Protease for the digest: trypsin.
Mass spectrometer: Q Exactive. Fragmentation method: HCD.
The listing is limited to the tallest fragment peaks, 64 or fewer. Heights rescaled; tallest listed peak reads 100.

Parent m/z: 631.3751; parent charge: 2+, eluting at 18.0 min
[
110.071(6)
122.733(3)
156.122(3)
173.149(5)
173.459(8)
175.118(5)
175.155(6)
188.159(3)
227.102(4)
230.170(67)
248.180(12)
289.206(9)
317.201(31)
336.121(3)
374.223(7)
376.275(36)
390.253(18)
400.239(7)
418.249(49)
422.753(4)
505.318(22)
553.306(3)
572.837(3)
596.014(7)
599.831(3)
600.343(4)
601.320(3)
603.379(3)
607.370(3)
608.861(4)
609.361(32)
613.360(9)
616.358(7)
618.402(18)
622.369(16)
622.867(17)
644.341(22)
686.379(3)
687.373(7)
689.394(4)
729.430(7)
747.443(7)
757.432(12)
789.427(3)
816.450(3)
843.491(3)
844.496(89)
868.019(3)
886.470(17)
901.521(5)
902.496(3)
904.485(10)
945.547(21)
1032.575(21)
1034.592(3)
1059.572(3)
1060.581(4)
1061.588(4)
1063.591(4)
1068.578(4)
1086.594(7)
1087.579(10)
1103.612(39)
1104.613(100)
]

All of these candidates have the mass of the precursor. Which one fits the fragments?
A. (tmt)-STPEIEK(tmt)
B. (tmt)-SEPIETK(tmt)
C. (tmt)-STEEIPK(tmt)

It's A: (tmt)-STPEIEK(tmt).

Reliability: 99%
Ions assigned: 227.102 (PE internal), 230.170 (intact tag), 289.206 (a_1), 317.201 (b_1), 374.223 (y_4^2), 376.275 (y_1), 390.253 (a_2), 400.239 (b_2-H2O), 418.249 (b_2), 422.753 (y_5^2), 505.318 (y_2), 618.402 (y_3), 622.369 (precursor-H2O^2), 622.867 (precursor-H2O^2 iso1), 644.341 (b_4), 729.430 (y_4-H2O), 747.443 (y_4), 757.432 (b_5), 844.496 (y_5), 886.470 (b_6), 945.547 (y_6)